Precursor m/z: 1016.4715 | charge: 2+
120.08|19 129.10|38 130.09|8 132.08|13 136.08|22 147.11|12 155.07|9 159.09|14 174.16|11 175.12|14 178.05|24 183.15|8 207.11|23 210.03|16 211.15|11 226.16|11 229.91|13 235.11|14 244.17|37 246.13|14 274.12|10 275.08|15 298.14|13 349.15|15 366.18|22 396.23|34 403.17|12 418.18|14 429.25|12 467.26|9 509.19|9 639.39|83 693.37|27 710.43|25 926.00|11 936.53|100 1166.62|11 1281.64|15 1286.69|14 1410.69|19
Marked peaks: 147.11 -> y(1) +K, 244.17 -> y(2) +P, 429.25 -> y(4) +GQ, 639.39 -> y(6) +PL, 710.43 -> y(7) +A, 936.53 -> y(9) +PE, 1166.62 -> y(11) +TE, 1281.64 -> y(12) +D, 1410.69 -> y(13) +E, 235.11 -> b(2) +SF, 349.15 -> b(3) +N, 509.19 -> b(4) +C[Carbamidomethyl], 129.10 -> y(1)-H2O, 130.09 -> y(1)-NH3, 226.16 -> y(2)-H2O, 207.11 -> a(2), 183.15 -> int(PL-CO), 211.15 -> int(PL), 246.13 -> int(C[Carbamidomethyl]L-CO), 274.12 -> int(C[Carbamidomethyl]L), 275.08 -> int(NC[Carbamidomethyl]), 298.14 -> int(PEA), 396.23 -> int(PLGQ), 403.17 -> int(C[Carbamidomethyl]LE), 120.08 -> immonium F
Putative peptide: SFNC[Carbamidomethyl]LEDTEPEAPLGQPK (99%)
Mods: carbamidomethylation on C4 | Molecular formula: C87H134N22O32S | Observed mass: 2030.928 Da

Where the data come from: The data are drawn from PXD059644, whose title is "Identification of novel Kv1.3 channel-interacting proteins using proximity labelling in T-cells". The sample was obtained from Homo sapiens. Conditions of this sample: strain: Jurkat clone E6-1; material: cells; medium: RPMI-1640 with 10% FBS. Cleaved with trypsin. Instrument: Q Exactive. Processing: isotope clusters collapsed and converted to charge 1; other peaks left as measured.